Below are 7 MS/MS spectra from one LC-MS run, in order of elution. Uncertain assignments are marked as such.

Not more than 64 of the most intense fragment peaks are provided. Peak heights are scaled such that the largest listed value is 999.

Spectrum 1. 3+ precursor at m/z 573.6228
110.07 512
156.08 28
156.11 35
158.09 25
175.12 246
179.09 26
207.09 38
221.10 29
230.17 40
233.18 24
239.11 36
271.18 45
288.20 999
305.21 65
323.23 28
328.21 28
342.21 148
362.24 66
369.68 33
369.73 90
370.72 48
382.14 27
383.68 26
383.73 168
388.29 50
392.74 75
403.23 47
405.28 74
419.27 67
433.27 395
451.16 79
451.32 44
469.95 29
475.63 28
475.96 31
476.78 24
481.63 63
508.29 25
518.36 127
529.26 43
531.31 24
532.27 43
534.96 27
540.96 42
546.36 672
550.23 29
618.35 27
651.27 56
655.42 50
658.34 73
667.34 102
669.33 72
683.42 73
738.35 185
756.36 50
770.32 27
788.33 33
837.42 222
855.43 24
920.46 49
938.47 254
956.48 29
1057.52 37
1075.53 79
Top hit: (tmtpro)-GALHTVS(ph)HEDIR (prob. 0.80); alternatively (tmtpro)-GALHT(ph)VSHEDIR (prob. 0.20)
The site of the modification is ambiguous.
Labelled peaks for the leading candidate:
ion	m/z
y1+	175.12
y2+	288.20
y3+	403.23
y4+	532.27
y5+	669.33
b1+	362.24
b2+	433.27
b3+	546.36
b4+	683.42
b4++	342.21
b5++	392.74
y1-NH3+	158.09
y2-NH3+	271.18
y6-H3PO4+	738.35
y6-H3PO4++	369.68
y7-H3PO4+	837.42
y8-H3PO4+	938.47
y9-H3PO4+	1075.53
b5-H2O++	383.73
b7-H3PO4++	476.78
b10-H3PO4++	667.34
a2+	405.28
a3+	518.36
a4+	655.42
prec-H3PO4+++	540.96
HT-H2O internal	221.10
HT internal	239.11
HED internal	382.14
Imm-H	110.07
cleaved tag	305.21

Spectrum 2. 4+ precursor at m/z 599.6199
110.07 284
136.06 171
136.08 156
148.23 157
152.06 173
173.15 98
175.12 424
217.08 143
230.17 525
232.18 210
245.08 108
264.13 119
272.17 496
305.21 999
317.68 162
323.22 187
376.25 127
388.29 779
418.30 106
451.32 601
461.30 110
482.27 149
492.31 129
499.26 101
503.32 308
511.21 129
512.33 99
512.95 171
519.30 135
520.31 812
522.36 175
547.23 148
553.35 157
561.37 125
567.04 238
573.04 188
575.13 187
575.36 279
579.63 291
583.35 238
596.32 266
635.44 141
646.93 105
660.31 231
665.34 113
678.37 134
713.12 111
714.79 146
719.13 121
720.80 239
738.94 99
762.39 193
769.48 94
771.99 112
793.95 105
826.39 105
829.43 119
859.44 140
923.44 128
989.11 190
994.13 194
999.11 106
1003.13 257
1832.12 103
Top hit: (tmtpro)-AQK(tmtpro)S(ph)PQK(tmtpro)IAK(tmtpro) (prob. 0.90)
Mass error: -0.0 ppm | Share of listed intensity explained: 19% | Bond coverage: 5 of 9 | Residues the ladder does not order: Q2-S4, P5-K7
Labelled peaks:
ion	m/z
y1+	451.32
y2+	522.36
y3+	635.44
y6++	646.93
b1+	376.25
b4-H3PO4++	503.32
prec-H3PO4++++	575.13
cleaved tag	305.21

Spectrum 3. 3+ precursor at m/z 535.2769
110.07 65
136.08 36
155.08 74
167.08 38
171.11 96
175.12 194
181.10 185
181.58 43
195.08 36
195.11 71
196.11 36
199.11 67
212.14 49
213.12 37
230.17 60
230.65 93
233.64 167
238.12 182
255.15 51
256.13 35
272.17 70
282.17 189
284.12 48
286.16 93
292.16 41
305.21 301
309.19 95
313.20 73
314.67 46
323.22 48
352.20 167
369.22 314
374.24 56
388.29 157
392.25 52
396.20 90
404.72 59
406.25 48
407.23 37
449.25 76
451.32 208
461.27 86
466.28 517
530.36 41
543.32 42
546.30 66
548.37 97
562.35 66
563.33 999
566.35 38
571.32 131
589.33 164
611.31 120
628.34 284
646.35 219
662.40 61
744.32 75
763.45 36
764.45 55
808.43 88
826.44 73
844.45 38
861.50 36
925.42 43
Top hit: (tmtpro)-SS(ph)QGPTVPPPPR (prob. 0.90); alternatively (tmtpro)-S(ph)SQGPTVPPPPR (prob. 0.10)
The site of the modification is ambiguous.
Mass error: -0.2 ppm | Share of listed intensity explained: 63% | Bond coverage: 9 of 11 | Residues the ladder does not order: S2-G4
Labelled peaks for the leading candidate:
ion	m/z
y1+	175.12
y2+	272.17
y3+	369.22
y4+	466.28
y4++	233.64
y5+	563.33
y5++	282.17
y6+	662.40
y7+	763.45
b1+	392.25
b4+	744.32
y2-NH3+	255.15
y3-NH3+	352.20
y4-NH3+	449.25
y5-NH3+	546.30
b2-H3PO4+	461.27
b3-H3PO4+	589.33
b4-H3PO4+	646.35
b6-H3PO4+	844.45
GP internal	155.08
PT-CO internal	171.11
PT-H2O internal	181.10
PP internal	195.11
PT internal	199.11
GPT-H2O internal	238.12
GPT internal	256.13
cleaved tag	305.21

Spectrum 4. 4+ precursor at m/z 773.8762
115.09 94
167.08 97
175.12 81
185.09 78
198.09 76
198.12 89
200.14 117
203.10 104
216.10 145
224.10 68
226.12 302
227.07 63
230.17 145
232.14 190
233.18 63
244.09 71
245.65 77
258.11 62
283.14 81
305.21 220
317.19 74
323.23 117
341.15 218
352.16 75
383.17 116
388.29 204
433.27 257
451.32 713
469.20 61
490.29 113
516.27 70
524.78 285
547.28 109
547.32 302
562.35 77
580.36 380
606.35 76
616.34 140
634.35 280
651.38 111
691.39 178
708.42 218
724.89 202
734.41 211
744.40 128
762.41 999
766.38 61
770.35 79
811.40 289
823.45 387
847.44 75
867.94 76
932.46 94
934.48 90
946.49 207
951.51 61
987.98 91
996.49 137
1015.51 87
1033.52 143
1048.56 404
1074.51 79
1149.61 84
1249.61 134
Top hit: (tmtpro)-QGGSQPSSFS(ph)PGQSQVTPQDQEK(tmtpro) (prob. 0.95)
Mass error: +0.4 ppm | Share of listed intensity explained: 72% | Bond coverage: 14 of 22 | Residues the ladder does not order: P6-S7, F9-V16
Labelled peaks:
ion	m/z
y1+	451.32
y2+	580.36
y3+	708.42
y4+	823.45
y5+	951.51
y6+	1048.56
y6++	524.78
y7+	1149.61
b1+	433.27
b2+	490.29
b3+	547.32
b4+	634.35
b5+	762.41
b7+	946.49
b8+	1033.52
y2-H2O+	562.35
y3-NH3+	691.39
y5-NH3+	934.48
y6-NH3++	516.27
b4-H2O+	616.34
b5-H2O+	744.40
b8-H2O+	1015.51
b10-H3PO4+	1249.61
a4+	606.35
a5+	734.41
PS-H2O internal	167.08
PS internal	185.09
SQ-H2O internal	198.09
QP-CO internal	198.12
SQ internal	216.10
QP internal	226.12
QD internal	244.09
QE internal	258.11
PGQ internal	283.14
PQD internal	341.15
PQDQ internal	469.20
cleaved tag	305.21

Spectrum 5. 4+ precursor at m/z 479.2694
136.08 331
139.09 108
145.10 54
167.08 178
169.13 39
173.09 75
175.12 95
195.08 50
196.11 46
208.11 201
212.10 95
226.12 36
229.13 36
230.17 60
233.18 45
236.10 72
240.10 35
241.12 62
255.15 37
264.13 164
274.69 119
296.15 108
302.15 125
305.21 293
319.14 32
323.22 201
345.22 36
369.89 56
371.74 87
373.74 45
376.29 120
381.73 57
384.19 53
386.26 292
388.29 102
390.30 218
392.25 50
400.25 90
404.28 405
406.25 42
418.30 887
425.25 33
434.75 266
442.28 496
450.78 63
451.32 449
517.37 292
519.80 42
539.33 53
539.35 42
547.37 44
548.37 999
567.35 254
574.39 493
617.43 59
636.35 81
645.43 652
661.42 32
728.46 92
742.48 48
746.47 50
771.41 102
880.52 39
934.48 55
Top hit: (tmtpro)-LVGATATSS(ph)PPPK(tmtpro) (prob. 0.55); alternatively (tmtpro)-LVGATAT(ph)SSPPPK(tmtpro) (prob. 0.30); alternatively (tmtpro)-LVGATATS(ph)SPPPK(tmtpro) (prob. 0.05); alternatively (tmtpro)-LVGAT(ph)ATSSPPPK(tmtpro) (prob. 0.05)
The site of the modification is ambiguous.
Labelled peaks for the leading candidate:
ion	m/z
y1+	451.32
y2+	548.37
y2++	274.69
y3++	323.22
y4+	742.48
y4++	371.74
b1+	418.30
b2+	517.37
b3+	574.39
b4+	645.43
b5+	746.47
y5-H3PO4++	406.25
b5-H2O+	728.46
a1+	390.30
a4+	617.43
AT-CO internal	145.10
AT internal	173.09
cleaved tag	305.21

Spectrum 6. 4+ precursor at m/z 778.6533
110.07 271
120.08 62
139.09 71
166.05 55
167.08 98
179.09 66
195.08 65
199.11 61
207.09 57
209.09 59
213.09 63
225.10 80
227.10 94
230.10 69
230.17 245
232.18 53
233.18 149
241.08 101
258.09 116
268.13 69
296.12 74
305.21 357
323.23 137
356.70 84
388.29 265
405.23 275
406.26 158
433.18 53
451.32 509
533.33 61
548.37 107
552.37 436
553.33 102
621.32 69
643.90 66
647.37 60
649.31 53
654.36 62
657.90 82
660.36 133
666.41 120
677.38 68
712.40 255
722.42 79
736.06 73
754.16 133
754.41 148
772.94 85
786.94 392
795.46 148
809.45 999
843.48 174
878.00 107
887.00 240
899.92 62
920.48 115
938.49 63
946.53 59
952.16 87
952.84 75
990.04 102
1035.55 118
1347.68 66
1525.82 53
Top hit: (tmtpro)-TFLESK(tmtpro)EELSHS(ph)PEPC(cam)TK(tmtpro) (prob. 0.90); alternatively (tmtpro)-TFLESK(tmtpro)EELS(ph)HSPEPC(cam)TK(tmtpro) (prob. 0.10)
The site of the modification is ambiguous.
Mass error: +0.8 ppm | Share of listed intensity explained: 70% | Bond coverage: 15 of 17 | Residues the ladder does not order: S5-K6, H11-S12
Labelled peaks for the leading candidate:
ion	m/z
y1+	451.32
y2+	552.37
y3+	712.40
y3++	356.70
y4+	809.45
y4++	405.23
y5+	938.49
y6+	1035.55
b1+	406.26
b2+	553.33
b3+	666.41
b4+	795.46
b6++	657.90
b7++	722.42
b8++	786.94
b9++	843.48
b10++	887.00
y5-H2O+	920.48
y8-H3PO4++	621.32
b10-H2O++	878.00
b11-H2O++	946.53
b12-H3PO4++	990.04
prec-H3PO4++++	754.16
PE-CO internal	199.11
SH-H2O internal	207.09
PE-H2O internal	209.09
SH internal	225.10
PE internal	227.10
PC(cam)-CO internal	230.10
PC(cam) internal	258.09
Imm-H	110.07
Imm-F	120.08
cleaved tag	305.21
prec-H3PO4++++ M+1	754.41

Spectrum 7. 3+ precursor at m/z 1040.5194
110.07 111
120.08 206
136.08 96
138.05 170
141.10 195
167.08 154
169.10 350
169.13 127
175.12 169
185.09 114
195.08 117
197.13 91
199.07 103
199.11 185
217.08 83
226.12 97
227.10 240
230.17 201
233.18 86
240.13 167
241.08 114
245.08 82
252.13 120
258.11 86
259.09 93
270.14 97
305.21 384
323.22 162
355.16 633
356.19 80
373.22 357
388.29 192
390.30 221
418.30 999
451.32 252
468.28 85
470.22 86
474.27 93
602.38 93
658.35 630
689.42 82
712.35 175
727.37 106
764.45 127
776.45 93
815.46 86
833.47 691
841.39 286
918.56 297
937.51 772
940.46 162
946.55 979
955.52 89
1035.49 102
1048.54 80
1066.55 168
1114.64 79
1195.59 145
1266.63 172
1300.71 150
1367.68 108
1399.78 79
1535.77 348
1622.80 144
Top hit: (tmtpro)-LPSSSGLPAADVSPATAEEPLS(ph)PSTPTR (prob. 0.99)
Mass error: -1.0 ppm | Share of listed intensity explained: 76% | Bond coverage: 14 of 27 | Residues the ladder does not order: P2-S3, P8-A9, A10-D11, S13-E19, P20-S22, P23-S24, P26-T27
Labelled peaks:
ion	m/z
y1+	175.12
y3+	373.22
y4+	474.27
y6+	658.35
y9+	1035.49
b1+	418.30
b3+	602.38
b4+	689.42
b5+	776.45
b6+	833.47
b7+	946.55
b9+	1114.64
b11+	1300.71
b12+	1399.78
y3-NH3+	356.19
y7-H3PO4+	727.37
y9-H3PO4+	937.51
y10-H3PO4+	1066.55
y11-H3PO4+	1195.59
y12-H3PO4+	1266.63
y13-H3PO4+	1367.68
y15-H3PO4+	1535.77
y16-H3PO4+	1622.80
b6-H2O+	815.46
a1+	390.30
a7+	918.56
PA-CO internal	141.10
PS-H2O internal	167.08
PA internal	169.10
PS internal	185.09
TP internal	199.11
EP internal	227.10
PAA internal	240.13
EE-H2O internal	241.08
PAT-H2O internal	252.13
AAD internal	258.11
EE internal	259.09
PAT internal	270.14
PAAD internal	355.16
PATAE internal	470.22
cleaved tag	305.21

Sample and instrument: Sample organism: Homo sapiens. Sample conditions: material: cortical organoids. Enzyme: trypsin. MS2 spectra: HCD, acquired on Orbitrap Fusion Lumos.